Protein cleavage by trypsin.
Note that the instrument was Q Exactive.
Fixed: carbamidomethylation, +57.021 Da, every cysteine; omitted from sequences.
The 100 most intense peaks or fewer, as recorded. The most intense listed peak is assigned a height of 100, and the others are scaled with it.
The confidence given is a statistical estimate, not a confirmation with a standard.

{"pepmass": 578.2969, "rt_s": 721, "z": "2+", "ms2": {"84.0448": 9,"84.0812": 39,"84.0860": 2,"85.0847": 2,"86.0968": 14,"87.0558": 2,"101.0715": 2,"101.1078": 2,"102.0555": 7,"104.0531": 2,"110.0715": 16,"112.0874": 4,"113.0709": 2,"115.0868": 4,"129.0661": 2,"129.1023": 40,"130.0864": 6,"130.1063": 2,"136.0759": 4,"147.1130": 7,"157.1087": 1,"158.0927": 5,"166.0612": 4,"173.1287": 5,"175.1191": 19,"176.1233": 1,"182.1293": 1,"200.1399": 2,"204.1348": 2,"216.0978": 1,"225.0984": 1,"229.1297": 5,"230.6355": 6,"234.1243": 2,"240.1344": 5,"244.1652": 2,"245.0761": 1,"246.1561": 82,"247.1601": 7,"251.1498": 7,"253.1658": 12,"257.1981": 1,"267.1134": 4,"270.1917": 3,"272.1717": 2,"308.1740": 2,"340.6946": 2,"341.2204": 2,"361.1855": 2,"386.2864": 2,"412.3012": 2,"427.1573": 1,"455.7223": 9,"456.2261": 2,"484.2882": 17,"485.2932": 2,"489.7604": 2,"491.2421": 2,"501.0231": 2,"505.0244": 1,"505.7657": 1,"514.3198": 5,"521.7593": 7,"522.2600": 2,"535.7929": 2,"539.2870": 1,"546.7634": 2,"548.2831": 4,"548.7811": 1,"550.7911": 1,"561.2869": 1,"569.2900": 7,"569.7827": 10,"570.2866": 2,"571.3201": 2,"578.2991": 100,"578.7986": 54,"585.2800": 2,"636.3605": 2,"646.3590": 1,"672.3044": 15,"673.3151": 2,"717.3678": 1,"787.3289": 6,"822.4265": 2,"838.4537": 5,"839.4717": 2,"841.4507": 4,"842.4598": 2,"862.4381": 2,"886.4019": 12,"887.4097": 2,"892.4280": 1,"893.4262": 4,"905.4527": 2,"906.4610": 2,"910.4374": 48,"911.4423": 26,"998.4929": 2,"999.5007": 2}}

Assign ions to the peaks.
86.0968: imm. L/I, 110.0715: imm. H, 112.0874: imm. R-17, 157.1087: y1-18, 158.0927: y1-17, 175.1191: y1, 176.1233: y1 13C, 225.0984: SH internal, 229.1297: y2-17, 246.1561: y2, 247.1601: y2 13C, 253.1658: b2-17, 270.1917: b2, 361.1855: y3, 427.1573: DSHS internal, 455.7223: b8^2+, 456.2261: b8^2+ 13C, 484.2882: b4, 485.2932: b4 13C, 491.2421: b9^2+, 521.7593: y9^2+, 522.2600: y9^2+ 13C, 569.2900: precursor-18^2+, 569.7827: precursor-17^2+, 570.2866: precursor-17^2+ 13C, 571.3201: b5, 578.2991: precursor^2+, 578.7986: precursor^2+ 13C, 585.2800: y5, 672.3044: y6, 787.3289: y7, 886.4019: y8, 887.4097: y8 13C, 892.4280: b8-18, 910.4374: b8, 911.4423: b8 13C

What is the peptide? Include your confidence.
IRVDSHSDAR (0.99)